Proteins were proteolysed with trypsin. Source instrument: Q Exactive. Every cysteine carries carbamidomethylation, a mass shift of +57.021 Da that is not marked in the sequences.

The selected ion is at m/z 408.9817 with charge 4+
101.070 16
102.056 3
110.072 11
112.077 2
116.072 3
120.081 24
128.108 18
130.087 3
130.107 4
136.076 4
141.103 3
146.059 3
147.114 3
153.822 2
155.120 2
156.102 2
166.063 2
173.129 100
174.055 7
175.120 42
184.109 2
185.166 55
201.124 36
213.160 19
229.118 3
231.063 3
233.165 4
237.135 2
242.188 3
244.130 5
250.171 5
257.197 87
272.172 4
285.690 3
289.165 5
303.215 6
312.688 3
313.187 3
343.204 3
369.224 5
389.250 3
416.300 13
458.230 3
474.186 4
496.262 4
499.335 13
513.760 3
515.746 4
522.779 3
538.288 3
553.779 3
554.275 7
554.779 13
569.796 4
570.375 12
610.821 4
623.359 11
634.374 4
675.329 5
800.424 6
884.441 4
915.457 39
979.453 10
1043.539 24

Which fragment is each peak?
175.120 -> y1, 303.215 -> y2, 416.300 -> y3, 634.374 -> y5, 979.453 -> y8, 554.275 -> y9 2+, 610.821 -> y10 2+, 201.124 -> b2, 499.335 -> y4-CH4SO, 570.375 -> y5-CH4SO, 800.424 -> y7-CH4SO, 915.457 -> y8-CH4SO, 173.129 -> a2, 474.186 -> KDDD internal

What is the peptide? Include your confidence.
TVLVLKDDDAM[+15.9949]LKR [very strong]

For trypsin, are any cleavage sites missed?
The missed-cleavage count is 2, with no cut after K6 and K13.